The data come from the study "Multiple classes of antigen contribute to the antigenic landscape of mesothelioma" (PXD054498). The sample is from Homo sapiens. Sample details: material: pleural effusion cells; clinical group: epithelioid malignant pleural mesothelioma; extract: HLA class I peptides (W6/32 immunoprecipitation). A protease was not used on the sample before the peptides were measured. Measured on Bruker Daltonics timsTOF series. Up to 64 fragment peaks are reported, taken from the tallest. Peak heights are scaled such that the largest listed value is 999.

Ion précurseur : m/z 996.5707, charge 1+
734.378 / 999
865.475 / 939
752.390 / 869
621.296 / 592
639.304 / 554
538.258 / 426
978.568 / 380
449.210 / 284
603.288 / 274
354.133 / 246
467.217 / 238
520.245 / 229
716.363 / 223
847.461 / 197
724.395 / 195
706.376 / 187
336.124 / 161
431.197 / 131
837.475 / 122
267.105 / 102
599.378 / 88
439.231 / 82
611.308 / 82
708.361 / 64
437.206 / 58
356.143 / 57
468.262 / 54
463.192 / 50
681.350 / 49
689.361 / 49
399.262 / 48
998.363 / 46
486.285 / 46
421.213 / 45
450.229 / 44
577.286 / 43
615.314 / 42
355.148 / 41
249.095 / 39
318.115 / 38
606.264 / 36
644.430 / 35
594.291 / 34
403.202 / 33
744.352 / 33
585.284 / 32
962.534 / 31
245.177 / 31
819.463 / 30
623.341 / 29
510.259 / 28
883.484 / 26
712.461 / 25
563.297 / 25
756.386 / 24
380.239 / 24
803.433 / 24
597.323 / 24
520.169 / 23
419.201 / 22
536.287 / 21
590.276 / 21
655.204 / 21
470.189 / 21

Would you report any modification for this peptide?
No modifications to list.

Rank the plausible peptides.
  EHSIATLLL, 99%

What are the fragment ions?
m/z 245.177: y2
m/z 267.105: b2
m/z 354.133: b3
m/z 399.262: internal IATL
m/z 439.231: a4
m/z 449.210: b4-H2O
m/z 467.217: b4
m/z 510.259: a5
m/z 520.245: b5-H2O
m/z 538.258: b5
m/z 611.308: a6
m/z 621.296: b6-H2O
m/z 639.304: b6
m/z 712.461: y7-H2O
m/z 724.395: a7
m/z 734.378: b7-H2O
m/z 752.390: b7
m/z 837.475: a8
m/z 847.461: b8-H2O
m/z 865.475: b8
m/z 978.568: p-H2O

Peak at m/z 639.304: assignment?
What appears at m/z 639.304 is b6, namely the first 6 residues (EHSIAT), charge 1+.

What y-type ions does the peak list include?
y2.

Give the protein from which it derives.
NudC domain-containing protein 1 (NUDCD1, Q96RS6), residues 177 to 185.